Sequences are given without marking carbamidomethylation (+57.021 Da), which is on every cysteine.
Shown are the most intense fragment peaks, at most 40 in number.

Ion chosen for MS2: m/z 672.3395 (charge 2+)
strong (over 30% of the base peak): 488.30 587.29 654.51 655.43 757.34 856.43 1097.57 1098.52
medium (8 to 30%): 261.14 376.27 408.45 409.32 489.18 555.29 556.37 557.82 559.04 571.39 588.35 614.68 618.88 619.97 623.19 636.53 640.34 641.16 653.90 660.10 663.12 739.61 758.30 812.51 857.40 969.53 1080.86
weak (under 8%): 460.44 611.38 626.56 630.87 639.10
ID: VM[Oxidation]QLVSDFFGGK
How sure: high, 99%
Elemental formula: C61H94N14O18S
Share of listed intensity explained: 47%
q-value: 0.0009
Measured neutral mass: 1342.664 Da
What each peak is:
  261.14 y3+
  460.44 a4+
  488.30 b4+
  489.18 b4+ M+1
  555.29 y5+
  587.29 b5+
  588.35 b5+ M+1
  757.34 y7+
  758.30 y7+ M+1
  856.43 y8+
  857.40 y8+ M+1
  969.53 y9+
  1097.57 y10+

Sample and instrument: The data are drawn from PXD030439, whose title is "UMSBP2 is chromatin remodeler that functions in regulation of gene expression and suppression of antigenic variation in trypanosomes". Organism of origin: Trypanosoma brucei. The study examines whether the Trypanosoma brucei zinc-finger protein UMSBP2 acts as a chromatin remodeler. Proteins binding UMSBP2 were captured from cell lysate on an affinity column carrying UMSBP2, eluted with high salt, separated by SDS-PAGE, and gel bands were identified by LC-MS/MS. Recorded for this sample: material: cell lysate; treatment: affinity pull-down with TbUMSBP2 bait; extract: high-salt eluate, SDS-PAGE gel band, tryptic digest. Cleavage enzyme: trypsin. Precursors were fragmented using CID; instrument: LTQ Orbitrap. Fragment m/z values are accurate only to about 0.5.